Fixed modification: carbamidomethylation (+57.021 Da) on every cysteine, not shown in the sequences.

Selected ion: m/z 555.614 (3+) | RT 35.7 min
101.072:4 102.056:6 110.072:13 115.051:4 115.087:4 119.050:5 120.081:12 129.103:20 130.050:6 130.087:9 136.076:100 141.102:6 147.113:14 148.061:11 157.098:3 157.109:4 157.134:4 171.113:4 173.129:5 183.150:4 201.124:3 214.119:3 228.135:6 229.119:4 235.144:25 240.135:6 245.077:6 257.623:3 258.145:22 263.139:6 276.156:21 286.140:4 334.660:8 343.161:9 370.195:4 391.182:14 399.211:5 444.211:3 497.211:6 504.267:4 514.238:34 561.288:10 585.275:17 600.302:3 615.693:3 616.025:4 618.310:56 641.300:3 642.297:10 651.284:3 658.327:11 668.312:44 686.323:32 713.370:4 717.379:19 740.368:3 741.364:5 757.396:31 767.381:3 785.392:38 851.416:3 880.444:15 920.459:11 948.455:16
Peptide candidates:
#1 RNQDATVYVGGLDEK 0.99
Modified residues: none | Molecular formula: C70H113N21O26 | Explained intensity: 85% | Cleavages seen: 12 of 14 | Residues whose order the peaks leave open: R1-Q3
Peak annotations: immonium Q (101.072); immonium E (102.056); int. GG (115.051); y1-H2O (129.103); y1-NH3 (130.087); immonium Y (136.076); y1 (147.113); int. VG (157.098); int. GL (171.113); int. TV-CO (173.129); int. TV (201.124); int. VGG (214.119); int. GGL (228.135); int. LD (229.119); int. VY-CO (235.144); int. DE (245.077); b4²⁺ (257.623); y2-H2O (258.145); int. VY (263.139); y2 (276.156); int. GLD (286.140); b6-H2O²⁺ (334.660); int. GGLD (343.161); y3 (391.182); b3 (399.211); b4-NH3 (497.211); y4 (504.267); b4 (514.238); y5 (561.288); b5 (585.275); y6-H2O (600.302); y6 (618.310); a6 (658.327); b6-H2O (668.312); b6 (686.323); y7 (717.379); a7 (757.396); b7-H2O (767.381); b7 (785.392); y8 (880.444); a8 (920.459); b8 (948.455)

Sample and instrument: Sample: Homo sapiens. Conditions of this sample: material: cells; method: Q Exactive LC-MS/MS. The experiment used HCD for fragmentation.